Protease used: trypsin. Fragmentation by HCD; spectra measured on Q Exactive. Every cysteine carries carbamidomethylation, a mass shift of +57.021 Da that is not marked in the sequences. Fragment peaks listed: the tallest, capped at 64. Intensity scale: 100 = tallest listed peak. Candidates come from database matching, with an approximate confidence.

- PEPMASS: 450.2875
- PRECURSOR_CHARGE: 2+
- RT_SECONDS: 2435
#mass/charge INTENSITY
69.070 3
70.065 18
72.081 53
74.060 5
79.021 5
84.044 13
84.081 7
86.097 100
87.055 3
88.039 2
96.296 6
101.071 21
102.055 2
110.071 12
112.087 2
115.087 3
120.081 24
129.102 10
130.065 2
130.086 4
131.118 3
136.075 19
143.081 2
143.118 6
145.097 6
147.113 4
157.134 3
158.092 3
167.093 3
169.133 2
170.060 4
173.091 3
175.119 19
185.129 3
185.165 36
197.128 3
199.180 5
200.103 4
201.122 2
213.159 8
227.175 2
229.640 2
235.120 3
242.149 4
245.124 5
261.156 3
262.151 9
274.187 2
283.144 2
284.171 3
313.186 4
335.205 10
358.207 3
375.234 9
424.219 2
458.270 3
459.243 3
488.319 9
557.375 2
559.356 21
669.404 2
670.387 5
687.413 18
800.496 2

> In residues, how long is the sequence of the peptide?
The peptide has 8 residues.

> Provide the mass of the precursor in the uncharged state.
Result 898.560 Da; calc: (m/z − 1.00728) × 2.

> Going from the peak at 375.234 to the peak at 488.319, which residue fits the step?
Subtraction gives 113.085, which matches the residue mass of leucine or isoleucine (L/I) (113.084).

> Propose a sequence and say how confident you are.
{"VLQALLSR": "99%"}

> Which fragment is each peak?
| m/z | ion |
|---|---|
| 86.097 | imm L/I |
| 72.081 | imm V |
| 185.165 | a2 |
| 101.071 | imm Q |
| 559.356 | y5 |
| 175.119 | y1 |
| 687.413 | y6 |
| 84.044 | imm Q-NH3 |
| 335.205 | y6-H2O^2 |
| 262.151 | y2 |
| 375.234 | y3 |
| 488.319 | y4 |
| 213.159 | b2 |
| 670.387 | y6-NH3 |
| 199.180 | internal LL-CO |
| 245.124 | y2-NH3 |
| 313.186 | internal LQA |
| 242.149 | internal LQ |
| 200.103 | internal QA |
| 158.092 | y1-NH3 |
| 157.134 | internal AL-CO |
| 185.129 | internal AL |
| 358.207 | y3-NH3 |
| 112.087 | imm R-NH3 |
| 669.404 | y6-H2O |
| 227.175 | internal LL |
| 201.122 | internal LS |
| 800.496 | y7 |

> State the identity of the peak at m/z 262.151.
Ion: y2. m/z: 262.151. Corresponds to the last 2 residues (SR), charge 1+.